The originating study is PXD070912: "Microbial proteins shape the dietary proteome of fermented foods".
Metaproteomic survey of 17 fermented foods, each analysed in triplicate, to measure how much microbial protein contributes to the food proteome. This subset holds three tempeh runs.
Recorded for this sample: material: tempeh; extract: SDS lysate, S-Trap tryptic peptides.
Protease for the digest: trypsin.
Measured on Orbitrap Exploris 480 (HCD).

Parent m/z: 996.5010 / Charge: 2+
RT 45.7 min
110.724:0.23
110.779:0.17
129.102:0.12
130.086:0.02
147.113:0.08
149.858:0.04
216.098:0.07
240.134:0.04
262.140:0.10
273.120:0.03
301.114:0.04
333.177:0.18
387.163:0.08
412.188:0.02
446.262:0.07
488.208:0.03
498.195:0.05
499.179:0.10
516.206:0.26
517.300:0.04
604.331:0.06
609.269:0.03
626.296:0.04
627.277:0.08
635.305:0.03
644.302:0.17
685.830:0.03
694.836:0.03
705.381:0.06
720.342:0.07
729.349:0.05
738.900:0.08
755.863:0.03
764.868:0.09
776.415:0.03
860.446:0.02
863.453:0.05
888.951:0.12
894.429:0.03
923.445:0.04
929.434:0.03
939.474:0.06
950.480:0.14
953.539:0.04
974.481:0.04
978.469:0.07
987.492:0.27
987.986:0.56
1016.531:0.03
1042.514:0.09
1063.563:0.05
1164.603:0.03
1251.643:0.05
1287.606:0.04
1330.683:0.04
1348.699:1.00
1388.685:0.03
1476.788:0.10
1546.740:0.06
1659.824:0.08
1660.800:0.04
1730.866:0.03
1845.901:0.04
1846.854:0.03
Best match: NTGNEKPSTISSATSAIADK 0.99
Formula: C81H138N24O34
Precursor mass error: +3.4 ppm
Share of listed intensity explained: 84%
Bond coverage: 19 of 19
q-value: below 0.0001
Residues whose order the peaks leave open: none
Annotated peaks:
ion	m/z
y1	147.113
y2	262.140
y3	333.177
y4	446.262
y5	517.300
y6	604.331
y7	705.381
y8	776.415
y9	863.453
y10	950.480
y11	1063.563
y12	1164.603
y13	1251.643
y14	1348.699
y15	1476.788
y15^2	738.900
y17^2	860.446
y18^2	888.951
y19^2	939.474
b2	216.098
b3	273.120
b4	387.163
b5	516.206
b6	644.302
b9	929.434
b10	1042.514
b13	1287.606
b14^2	694.836
b16	1546.740
b17	1659.824
b18	1730.866
b19	1845.901
b19^2	923.445
y1-H2O	129.102
y1-NH3	130.086
y14-H2O	1330.683
b5-H2O	498.195
b5-NH3	499.179
b6-H2O	626.296
b6-NH3	627.277
b13-H2O^2	635.305
b14-H2O^2	685.830
b15-H2O^2	729.349
b16-H2O^2	764.868
a5	488.208
precursor-H2O^2	987.492
precursor-NH3^2	987.986
internal GNE	301.114